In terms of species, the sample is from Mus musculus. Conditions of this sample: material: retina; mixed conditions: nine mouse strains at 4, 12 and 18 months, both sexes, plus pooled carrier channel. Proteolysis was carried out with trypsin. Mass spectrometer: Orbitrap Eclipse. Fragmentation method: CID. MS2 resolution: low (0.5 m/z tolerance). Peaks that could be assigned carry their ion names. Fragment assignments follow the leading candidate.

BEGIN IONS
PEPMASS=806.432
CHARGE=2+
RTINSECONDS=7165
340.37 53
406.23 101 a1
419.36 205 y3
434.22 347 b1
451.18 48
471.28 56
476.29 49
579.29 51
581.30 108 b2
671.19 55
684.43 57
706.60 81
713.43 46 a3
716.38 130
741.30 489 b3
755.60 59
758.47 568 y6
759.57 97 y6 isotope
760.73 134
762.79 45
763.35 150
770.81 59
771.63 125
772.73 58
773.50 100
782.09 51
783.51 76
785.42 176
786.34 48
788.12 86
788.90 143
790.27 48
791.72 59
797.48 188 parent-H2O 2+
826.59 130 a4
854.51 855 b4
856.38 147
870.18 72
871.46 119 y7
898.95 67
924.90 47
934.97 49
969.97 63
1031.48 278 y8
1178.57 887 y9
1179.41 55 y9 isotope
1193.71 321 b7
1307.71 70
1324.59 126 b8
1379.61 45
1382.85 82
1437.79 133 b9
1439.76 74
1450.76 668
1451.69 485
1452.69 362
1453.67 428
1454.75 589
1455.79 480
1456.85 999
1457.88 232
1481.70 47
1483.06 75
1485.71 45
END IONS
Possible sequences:
1. (+304.21)-EFC(+57.02)IPLEMLR, 0.99
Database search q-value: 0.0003; Protein match: Phosphatidylinositol 4-kinase alpha (Pi4ka, E9Q3L2); Protein positions: 324-333; Measured neutral mass: 1610.849 Da